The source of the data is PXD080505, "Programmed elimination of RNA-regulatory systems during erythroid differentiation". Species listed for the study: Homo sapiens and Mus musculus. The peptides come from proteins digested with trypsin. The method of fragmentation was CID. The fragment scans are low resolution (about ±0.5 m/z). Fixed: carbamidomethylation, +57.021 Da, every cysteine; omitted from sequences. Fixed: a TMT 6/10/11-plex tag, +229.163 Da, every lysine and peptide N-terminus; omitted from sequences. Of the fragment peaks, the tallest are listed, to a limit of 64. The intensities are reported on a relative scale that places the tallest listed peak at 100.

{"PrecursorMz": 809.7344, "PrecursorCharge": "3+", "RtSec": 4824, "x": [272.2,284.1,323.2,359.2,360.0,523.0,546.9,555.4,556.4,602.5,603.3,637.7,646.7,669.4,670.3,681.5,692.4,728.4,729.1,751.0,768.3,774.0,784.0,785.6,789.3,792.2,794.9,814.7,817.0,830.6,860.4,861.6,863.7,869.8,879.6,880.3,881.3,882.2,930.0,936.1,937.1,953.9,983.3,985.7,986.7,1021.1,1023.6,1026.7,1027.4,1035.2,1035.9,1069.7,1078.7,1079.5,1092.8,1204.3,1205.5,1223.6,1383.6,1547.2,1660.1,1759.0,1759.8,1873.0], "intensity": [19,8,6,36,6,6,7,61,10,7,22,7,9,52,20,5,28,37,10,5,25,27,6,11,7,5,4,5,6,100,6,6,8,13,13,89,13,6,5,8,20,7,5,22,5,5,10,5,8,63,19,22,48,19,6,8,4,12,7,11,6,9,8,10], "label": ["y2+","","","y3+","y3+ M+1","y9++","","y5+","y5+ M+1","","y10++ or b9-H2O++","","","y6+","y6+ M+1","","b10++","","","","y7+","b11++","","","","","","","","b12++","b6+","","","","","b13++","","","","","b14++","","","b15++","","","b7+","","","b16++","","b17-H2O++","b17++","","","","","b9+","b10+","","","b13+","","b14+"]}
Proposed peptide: MSDPAEYSLCYIVNPVSPR [firm, 99%]
Molecular formula: C104[13C]4H168N25[15N]O33S2
Mass error: +0.0 ppm
Bond coverage: 11 of 18
Protein: Zinc finger CCCH-type antiviral protein 1 (Zc3hav1, Q3UPF5)
Termini: one end was not made by the enzyme